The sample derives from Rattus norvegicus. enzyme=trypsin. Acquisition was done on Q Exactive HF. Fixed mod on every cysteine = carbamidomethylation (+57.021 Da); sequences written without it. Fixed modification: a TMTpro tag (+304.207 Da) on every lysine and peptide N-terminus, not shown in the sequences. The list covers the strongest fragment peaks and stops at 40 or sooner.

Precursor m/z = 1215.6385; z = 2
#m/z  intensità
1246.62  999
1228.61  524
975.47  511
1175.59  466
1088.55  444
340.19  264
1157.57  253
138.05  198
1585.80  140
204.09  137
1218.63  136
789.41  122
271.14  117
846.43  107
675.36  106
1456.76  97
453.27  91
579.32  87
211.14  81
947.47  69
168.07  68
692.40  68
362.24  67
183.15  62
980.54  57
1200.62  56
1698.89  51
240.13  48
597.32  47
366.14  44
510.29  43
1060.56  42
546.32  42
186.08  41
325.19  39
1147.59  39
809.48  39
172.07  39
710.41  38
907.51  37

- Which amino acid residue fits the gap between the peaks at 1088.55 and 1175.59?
  The residue mass of serine (S) is 87.03, which matches the gap of 87.04.

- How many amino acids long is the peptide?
  22 residues in total.

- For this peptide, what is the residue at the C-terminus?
  That is serine (S).

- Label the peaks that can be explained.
  b1 (362.24), b3 (546.32), b4 (675.36), b5 (789.41), b6 (846.43), b7 (975.47), b8 (1088.55), b9 (1175.59), b10 (1246.62), b12 (1456.76), b13 (1585.80), b14 (1698.89), b9-H2O (1157.57), b10-H2O (1228.61), a7 (947.47), a8 (1060.56), a9 (1147.59), a10 (1218.63), internal-NG (172.07), internal-PL-CO (183.15), internal-PL (211.14), internal-VNG (271.14), internal-PLE (340.19), internal-PLEL (453.27), internal-PLELG (510.29), internal-PLELGS (597.32)

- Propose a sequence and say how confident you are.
  1) GPSENGELSAPLELGSLVNGVS 99%